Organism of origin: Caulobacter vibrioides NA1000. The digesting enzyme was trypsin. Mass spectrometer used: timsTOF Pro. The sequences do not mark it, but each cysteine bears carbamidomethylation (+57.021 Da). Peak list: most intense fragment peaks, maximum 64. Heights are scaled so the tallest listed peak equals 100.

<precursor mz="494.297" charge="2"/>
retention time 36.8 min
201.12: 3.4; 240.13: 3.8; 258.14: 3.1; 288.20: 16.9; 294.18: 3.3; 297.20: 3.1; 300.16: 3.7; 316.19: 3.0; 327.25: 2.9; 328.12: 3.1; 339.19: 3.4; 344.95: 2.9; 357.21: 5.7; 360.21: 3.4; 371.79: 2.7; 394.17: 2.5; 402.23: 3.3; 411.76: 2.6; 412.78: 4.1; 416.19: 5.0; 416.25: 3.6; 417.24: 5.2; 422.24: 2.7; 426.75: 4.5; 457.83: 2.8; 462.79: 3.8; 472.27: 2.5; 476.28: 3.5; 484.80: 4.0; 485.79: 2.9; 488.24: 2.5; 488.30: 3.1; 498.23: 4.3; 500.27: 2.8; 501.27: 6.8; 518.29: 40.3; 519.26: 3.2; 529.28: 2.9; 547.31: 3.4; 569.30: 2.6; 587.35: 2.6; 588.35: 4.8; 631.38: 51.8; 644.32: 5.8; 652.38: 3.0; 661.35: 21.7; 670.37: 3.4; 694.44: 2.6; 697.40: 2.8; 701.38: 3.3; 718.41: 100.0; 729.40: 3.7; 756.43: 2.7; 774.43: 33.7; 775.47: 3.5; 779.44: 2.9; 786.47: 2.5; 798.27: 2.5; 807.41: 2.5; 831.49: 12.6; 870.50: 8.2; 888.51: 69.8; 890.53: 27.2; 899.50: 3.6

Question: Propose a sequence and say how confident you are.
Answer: VGLSLTEIR
How sure: secure

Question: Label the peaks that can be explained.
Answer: {"y6+": 718.41, "y8+": 888.51, "y5+": 631.38, "y4+": 518.29, "y2+": 288.20, "y7+": 831.49, "y8-H2O+": 870.50, "y4-NH3+": 501.27, "y3+": 417.24, "y7++": 416.25, "LS internal": 201.12, "y6-NH3+": 701.38, "y5++": 316.19}

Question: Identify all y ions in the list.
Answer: y2, y3, y4, y5, y6, y7 and y8.

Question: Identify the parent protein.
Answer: MerR-family transcriptional regulator (CCNA_00079, A0A0H3C4F7), residues 64 to 72.